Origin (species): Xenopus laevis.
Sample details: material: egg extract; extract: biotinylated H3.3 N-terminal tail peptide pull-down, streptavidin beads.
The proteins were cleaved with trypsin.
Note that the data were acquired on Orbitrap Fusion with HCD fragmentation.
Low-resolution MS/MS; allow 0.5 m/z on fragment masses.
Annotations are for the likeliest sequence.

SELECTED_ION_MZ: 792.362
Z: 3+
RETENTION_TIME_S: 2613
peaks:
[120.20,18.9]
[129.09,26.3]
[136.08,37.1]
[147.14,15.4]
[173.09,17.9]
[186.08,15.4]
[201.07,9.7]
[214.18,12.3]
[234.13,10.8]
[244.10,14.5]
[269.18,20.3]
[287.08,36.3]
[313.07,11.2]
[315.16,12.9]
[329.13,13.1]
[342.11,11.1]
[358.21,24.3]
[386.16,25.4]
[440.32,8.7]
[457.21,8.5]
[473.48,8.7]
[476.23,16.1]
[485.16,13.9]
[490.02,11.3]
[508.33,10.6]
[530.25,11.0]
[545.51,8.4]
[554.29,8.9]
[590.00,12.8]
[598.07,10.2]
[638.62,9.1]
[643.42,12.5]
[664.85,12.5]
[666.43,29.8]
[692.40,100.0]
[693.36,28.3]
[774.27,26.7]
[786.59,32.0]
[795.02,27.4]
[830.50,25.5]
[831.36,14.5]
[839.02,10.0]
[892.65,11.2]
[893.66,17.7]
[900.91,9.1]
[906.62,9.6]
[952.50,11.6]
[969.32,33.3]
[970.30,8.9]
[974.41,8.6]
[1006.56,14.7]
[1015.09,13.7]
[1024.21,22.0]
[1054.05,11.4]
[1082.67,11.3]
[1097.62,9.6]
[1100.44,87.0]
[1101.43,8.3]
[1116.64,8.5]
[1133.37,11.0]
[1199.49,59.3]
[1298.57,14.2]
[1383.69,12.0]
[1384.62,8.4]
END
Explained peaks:
329.13: y2
386.16: y3
1133.37: b10
666.43: b12(2+)
795.02: b14(2+)
830.50: b15(2+)
1024.21: b19(2+)
1097.62: b20(2+)
457.21: b4-H2O
1015.09: b19-H2O(2+)
786.59: precursor-H2O(3+)
120.20: immonium F
136.08: immonium Y
Rank 1: KMNTNSRTEAPTWAAQDSGFY, 90%
Formula: C102H151N29O35S
Matched intensity: 23%
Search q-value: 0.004
Neutral mass: 2374.064 Da
Residues the ladder does not order: K1-A10, P11-T12, W13-A14, Q16-S18